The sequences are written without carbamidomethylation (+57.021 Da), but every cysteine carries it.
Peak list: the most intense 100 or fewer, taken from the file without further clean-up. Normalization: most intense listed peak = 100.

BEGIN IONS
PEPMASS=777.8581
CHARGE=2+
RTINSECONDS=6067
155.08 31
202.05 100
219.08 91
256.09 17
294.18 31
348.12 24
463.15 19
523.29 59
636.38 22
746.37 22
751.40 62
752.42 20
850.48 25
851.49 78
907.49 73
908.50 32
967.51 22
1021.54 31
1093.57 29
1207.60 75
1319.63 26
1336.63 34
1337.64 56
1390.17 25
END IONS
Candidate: AM(+15.99)EDANGVDLTQFK (firm)
Chemical formula: C65H103N17O25S; Calculated mass: 1553.7032 Da; Share of listed intensity explained: 60%; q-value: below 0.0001; Species: Pseudomonas aeruginosa; Measured neutral mass: 1553.702 Da; Residues whose order the peaks leave open: A1-M2, T11-Q12, F13-K14
What each peak is:
294.18  y2
523.29  y4
636.38  y5
751.40  y6
850.48  y7
907.49  y8
1021.54  y9
1207.60  y11
1336.63  y12
219.08  b2
348.12  b3
463.15  b4
1319.63  y12-NH3
155.08  b2-CH4SO

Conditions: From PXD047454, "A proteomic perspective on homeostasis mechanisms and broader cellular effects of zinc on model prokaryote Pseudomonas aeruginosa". The sample is from Pseudomonas aeruginosa PAO1. Experimental condition: material: cells; medium: M9 minimal medium; time: 16 h (mid-log phase). Protease: trypsin. The peptides were measured on Q Exactive.